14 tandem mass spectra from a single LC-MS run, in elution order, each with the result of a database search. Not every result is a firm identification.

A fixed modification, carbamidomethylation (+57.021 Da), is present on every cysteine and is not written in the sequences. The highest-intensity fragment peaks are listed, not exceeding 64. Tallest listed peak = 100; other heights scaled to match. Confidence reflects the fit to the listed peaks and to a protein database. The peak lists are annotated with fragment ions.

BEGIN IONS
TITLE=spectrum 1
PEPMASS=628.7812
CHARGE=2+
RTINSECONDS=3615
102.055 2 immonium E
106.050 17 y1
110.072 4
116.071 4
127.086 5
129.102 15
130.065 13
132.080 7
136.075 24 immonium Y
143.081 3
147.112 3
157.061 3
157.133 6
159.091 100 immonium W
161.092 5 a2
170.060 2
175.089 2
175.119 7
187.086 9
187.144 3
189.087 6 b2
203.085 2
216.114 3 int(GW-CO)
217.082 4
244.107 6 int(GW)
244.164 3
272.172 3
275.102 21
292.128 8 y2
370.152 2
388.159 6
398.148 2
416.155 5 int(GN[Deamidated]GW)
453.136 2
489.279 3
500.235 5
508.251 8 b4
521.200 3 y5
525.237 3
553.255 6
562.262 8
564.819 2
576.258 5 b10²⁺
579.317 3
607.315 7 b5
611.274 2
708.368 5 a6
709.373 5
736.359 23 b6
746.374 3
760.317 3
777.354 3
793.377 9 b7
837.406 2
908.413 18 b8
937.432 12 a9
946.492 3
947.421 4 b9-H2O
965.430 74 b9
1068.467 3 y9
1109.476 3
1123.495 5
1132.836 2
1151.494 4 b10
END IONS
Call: STYRVEGN[Deamidated]GWS
Certainty: confident
Molecular formula: C54H77N15O20
Monoisotopic mass: 1255.5469 Da
Explained intensity: 64%

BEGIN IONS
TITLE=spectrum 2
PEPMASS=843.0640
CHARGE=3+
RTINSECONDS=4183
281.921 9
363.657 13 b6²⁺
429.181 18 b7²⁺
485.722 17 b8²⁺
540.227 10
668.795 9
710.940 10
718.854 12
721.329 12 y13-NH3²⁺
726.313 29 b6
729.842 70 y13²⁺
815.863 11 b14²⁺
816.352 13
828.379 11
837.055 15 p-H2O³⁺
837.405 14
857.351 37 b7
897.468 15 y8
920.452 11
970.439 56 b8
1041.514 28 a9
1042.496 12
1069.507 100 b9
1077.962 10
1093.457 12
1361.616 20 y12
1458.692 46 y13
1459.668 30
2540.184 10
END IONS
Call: DRQNPDMLVPPETDHGTVENLK, carrying a sodium ion in place of a proton (+21.982 Da) at an undetermined site
Certainty: tentative

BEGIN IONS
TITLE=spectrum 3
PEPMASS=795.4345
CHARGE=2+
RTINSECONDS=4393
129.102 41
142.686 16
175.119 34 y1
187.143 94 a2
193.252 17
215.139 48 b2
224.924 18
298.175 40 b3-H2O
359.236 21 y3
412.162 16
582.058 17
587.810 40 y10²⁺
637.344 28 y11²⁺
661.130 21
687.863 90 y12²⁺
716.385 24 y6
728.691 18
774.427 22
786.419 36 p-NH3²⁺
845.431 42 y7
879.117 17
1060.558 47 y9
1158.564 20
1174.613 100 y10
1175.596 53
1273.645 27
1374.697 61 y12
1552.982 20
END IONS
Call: TITVNSKEVEEALR as its M+1 isotope
Certainty: confident
Molecular formula: C67H117N19O25
Monoisotopic mass: 1587.8468 Da
Explained intensity: 69%

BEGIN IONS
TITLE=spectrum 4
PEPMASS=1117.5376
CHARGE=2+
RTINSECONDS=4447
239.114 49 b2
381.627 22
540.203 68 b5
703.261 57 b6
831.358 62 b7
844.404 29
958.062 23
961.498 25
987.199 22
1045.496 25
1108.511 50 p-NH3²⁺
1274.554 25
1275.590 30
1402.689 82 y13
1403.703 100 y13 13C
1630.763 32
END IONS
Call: THADDYKPEDLQDISSSIAK as its M+1 isotope
Certainty: tentative

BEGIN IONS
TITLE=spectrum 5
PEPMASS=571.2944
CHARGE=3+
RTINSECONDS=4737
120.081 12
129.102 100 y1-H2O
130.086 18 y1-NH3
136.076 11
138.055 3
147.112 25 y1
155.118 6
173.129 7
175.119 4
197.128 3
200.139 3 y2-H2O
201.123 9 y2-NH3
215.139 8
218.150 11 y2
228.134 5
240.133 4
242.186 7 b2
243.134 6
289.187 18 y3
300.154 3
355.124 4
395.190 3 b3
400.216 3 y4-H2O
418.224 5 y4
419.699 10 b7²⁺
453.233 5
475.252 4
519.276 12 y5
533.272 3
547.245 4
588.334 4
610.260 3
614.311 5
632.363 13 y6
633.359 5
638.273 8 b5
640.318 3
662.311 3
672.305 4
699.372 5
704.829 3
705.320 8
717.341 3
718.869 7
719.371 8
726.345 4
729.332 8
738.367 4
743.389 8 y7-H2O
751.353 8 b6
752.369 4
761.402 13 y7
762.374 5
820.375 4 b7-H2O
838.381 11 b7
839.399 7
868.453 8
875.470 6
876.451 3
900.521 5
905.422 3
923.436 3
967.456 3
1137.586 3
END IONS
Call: LKEQDLSIELTEAAK, carrying an aluminium ion in place of three protons (+23.958 Da) at an undetermined site
Certainty: fairly confident

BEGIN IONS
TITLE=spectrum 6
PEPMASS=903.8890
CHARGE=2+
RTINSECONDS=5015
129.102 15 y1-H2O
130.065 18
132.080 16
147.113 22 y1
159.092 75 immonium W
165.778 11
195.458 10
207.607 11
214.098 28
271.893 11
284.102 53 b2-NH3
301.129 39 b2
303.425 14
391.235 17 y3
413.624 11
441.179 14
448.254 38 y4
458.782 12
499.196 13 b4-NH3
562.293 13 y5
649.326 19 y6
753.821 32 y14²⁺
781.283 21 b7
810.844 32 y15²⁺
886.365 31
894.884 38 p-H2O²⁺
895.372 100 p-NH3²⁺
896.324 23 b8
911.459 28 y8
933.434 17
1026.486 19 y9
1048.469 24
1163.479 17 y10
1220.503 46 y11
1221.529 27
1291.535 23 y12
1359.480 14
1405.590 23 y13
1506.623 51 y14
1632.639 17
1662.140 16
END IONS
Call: WNTNAGDDYVSNGPFK, carrying a sodium ion in place of a proton (+21.982 Da) at an undetermined site
Certainty: fairly confident

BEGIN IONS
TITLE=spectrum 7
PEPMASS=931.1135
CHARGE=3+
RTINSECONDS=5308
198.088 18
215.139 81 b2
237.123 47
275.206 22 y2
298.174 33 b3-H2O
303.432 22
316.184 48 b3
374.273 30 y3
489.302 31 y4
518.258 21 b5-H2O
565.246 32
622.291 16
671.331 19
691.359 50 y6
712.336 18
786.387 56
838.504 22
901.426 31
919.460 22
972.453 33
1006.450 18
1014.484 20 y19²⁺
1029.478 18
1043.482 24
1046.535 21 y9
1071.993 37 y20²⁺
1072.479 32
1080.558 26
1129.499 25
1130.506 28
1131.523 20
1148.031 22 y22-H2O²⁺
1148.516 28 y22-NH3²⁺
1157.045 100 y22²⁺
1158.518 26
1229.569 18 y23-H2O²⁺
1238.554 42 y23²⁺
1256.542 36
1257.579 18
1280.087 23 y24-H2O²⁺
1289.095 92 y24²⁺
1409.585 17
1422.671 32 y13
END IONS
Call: TITYGLDQDAVGISSSDQNLSDDVKK plus a sodium ion in place of a proton (+21.982 Da), site not determined
Certainty: tentative

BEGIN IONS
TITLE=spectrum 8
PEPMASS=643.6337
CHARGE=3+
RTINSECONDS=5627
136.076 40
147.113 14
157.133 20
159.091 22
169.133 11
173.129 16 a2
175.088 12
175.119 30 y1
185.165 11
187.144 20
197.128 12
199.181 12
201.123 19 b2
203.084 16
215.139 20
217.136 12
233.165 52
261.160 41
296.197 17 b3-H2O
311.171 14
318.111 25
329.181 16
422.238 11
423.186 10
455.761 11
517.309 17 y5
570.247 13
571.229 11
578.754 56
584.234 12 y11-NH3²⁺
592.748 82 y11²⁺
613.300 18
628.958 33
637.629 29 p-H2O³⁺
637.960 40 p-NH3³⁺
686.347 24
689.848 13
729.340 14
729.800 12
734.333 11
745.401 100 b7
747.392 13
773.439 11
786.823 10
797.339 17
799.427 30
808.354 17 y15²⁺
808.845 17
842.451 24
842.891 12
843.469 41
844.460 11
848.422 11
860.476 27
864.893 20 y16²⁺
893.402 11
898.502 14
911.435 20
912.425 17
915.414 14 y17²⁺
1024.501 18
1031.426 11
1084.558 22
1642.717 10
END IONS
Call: VTILCTGSQGEPMAALSR plus a calcium ion in place of two protons (+37.947 Da), site not determined
Certainty: tentative

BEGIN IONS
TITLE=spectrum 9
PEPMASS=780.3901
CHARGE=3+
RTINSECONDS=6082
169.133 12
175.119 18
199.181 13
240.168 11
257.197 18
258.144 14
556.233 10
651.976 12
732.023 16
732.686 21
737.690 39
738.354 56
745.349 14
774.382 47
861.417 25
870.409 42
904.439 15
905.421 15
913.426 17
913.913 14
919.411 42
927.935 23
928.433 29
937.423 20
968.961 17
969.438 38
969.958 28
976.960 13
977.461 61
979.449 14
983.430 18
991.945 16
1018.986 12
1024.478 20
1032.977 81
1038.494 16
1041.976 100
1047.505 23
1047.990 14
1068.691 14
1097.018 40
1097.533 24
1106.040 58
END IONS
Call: not identified

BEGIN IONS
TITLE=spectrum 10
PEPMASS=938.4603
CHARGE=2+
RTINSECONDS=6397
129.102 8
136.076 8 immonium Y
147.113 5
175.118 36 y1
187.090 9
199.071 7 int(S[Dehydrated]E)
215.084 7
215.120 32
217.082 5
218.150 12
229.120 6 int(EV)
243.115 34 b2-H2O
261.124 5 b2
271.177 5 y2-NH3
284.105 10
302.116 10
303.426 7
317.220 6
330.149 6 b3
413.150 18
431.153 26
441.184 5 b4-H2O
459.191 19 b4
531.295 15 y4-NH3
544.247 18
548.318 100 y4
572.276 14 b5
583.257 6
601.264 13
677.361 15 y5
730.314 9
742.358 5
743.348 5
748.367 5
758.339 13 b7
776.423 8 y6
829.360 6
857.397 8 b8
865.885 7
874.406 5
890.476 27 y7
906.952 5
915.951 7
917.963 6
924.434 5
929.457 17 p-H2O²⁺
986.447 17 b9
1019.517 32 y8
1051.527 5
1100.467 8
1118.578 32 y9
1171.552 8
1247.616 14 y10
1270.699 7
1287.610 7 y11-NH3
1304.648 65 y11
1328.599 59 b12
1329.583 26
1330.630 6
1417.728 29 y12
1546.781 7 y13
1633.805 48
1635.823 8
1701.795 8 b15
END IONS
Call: M[Oxidation]LS[Dehydrated]EIGEVENVEPYIR
Certainty: doubtful
Close rivals: M[Oxidation]LSE[Dehydrated]IGEVENVEPYIR - doubtful

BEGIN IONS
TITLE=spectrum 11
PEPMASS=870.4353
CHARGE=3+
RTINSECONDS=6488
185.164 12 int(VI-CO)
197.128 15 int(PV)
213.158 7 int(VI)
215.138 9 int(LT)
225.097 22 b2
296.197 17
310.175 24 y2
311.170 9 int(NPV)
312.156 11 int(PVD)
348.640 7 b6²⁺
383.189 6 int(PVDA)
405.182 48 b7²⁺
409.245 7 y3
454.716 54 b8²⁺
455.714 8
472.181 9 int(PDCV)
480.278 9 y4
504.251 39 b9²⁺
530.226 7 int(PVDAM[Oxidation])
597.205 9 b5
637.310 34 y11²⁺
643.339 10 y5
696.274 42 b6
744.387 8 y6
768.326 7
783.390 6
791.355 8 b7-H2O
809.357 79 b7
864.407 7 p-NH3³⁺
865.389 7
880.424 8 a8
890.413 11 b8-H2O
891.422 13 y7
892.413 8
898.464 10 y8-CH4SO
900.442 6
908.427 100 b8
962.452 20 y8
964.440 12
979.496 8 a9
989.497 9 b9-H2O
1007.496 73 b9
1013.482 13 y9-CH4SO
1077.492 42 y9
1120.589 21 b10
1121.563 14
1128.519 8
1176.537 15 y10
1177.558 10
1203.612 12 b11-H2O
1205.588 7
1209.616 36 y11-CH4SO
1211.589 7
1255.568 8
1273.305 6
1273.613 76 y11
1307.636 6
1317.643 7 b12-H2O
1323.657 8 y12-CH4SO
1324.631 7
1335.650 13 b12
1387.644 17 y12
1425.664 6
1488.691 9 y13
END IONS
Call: HSPDCVIVVLTNPVDAM[Oxidation]TYAVYK as its M+1 isotope
Certainty: confident
Molecular formula: C116H182N28O36S2
Monoisotopic mass: 2607.2713 Da
Explained intensity: 87%

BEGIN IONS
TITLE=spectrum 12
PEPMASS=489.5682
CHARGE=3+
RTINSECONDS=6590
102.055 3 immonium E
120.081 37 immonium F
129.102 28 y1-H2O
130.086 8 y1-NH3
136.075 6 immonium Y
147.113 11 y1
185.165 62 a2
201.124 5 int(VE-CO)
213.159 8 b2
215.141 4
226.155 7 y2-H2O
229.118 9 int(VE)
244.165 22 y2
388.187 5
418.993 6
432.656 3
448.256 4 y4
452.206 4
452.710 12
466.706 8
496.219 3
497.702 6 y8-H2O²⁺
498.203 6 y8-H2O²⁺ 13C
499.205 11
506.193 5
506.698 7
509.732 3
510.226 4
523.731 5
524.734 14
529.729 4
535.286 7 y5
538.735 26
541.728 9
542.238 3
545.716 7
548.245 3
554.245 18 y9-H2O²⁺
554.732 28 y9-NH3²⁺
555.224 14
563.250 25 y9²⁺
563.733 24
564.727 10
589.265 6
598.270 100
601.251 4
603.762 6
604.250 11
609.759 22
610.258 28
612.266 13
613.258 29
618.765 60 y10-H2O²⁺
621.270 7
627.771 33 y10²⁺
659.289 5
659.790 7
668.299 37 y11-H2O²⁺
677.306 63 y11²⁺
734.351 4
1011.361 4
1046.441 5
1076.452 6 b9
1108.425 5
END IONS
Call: LVELFYESGFPK, carrying a calcium ion in place of two protons (+37.947 Da) at an undetermined site
Certainty: fairly confident

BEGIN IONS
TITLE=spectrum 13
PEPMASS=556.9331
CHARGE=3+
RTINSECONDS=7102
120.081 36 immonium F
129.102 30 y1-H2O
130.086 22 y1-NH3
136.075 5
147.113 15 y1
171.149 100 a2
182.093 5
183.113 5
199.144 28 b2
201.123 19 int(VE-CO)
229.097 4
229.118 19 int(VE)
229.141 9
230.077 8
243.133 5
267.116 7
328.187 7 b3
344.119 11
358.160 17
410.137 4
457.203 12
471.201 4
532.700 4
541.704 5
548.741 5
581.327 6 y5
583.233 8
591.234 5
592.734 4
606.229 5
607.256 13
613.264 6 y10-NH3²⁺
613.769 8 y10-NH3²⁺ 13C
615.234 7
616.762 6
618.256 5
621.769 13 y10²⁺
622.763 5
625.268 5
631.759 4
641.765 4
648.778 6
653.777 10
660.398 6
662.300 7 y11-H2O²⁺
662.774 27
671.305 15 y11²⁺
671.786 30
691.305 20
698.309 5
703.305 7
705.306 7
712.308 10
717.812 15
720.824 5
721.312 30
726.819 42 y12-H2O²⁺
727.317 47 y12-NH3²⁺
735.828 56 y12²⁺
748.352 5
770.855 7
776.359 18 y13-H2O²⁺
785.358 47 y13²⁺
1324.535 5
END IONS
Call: VVEVFAEEFSSFLK plus a calcium ion in place of two protons (+37.947 Da), site not determined
Certainty: tentative

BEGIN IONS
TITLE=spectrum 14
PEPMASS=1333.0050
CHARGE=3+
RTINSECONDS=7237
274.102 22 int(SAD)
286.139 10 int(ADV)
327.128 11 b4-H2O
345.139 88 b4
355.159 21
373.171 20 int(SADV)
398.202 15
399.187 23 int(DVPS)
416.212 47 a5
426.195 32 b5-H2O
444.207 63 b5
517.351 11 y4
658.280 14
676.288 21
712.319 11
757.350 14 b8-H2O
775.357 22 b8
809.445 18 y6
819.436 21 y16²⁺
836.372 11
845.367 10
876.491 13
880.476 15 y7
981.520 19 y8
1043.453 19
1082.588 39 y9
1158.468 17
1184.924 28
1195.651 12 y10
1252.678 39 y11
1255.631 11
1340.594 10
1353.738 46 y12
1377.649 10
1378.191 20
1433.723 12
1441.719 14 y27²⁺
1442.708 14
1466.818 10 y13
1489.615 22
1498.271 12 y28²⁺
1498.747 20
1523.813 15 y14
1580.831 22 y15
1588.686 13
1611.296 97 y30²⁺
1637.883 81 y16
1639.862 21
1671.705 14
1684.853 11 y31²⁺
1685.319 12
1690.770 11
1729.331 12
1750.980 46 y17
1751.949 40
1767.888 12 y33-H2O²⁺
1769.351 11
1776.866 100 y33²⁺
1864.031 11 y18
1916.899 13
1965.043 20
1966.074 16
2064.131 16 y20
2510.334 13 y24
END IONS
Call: ASADVPSFPELQEDTETDVTIIGGGITGITTAYELTKR as its M+1 isotope
Certainty: confident
Molecular formula: C174H279N43O64
Monoisotopic mass: 3994.9899 Da
Explained intensity: 68%

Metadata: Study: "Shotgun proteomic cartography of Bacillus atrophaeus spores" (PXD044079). The sample was prepared from Bacillus atrophaeus ATCC 9372. The sample: strain: ATCC 9372; material: spores; extract: SDS-PAGE single band, trypsin digest. Proteins were subjected to digestion with trypsin. What were the spectra measured on? Q Exactive HF.